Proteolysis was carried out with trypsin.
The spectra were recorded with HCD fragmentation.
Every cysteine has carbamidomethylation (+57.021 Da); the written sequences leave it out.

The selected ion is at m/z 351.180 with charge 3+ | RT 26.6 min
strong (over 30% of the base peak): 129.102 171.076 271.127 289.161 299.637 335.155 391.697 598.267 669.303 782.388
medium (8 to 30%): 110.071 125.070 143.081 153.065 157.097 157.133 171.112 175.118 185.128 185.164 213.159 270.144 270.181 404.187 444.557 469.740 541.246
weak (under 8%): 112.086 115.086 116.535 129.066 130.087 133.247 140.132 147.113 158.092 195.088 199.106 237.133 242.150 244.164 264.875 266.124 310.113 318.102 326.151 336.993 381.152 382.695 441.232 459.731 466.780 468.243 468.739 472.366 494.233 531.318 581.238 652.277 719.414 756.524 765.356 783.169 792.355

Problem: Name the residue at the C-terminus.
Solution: R, arginine.

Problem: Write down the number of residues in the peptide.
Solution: Peptide length = 10 residues.

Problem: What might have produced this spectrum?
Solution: (+42.01)-AGVLAGHDNR
ID confidence: very strong

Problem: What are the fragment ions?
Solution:
110.07: H immonium
112.09: R-17 immonium
129.07: internal-AG
129.10: internal-GV-28
143.08: a2
153.07: b2-18
157.10: internal-GV
157.13: internal-LA-28
158.09: y1-17
171.08: b2
175.12: y1
185.13: internal-LA
185.16: internal-VL-28
195.09: internal-GH
213.16: internal-VL
242.15: a3
266.12: internal-AGH
270.14: b3
270.18: internal-GVL
271.13: y4^2
289.16: y2
299.64: y5^2
310.11: internal-GHD
326.15: y6-18^2
335.16: y6^2
381.15: internal-AGHD
382.70: y7-18^2
391.70: y7^2
404.19: y3
441.23: y8^2
469.74: y9^2
541.25: y4
581.24: y5-17
598.27: y5
652.28: y6-17
669.30: y6
765.36: y7-17
782.39: y7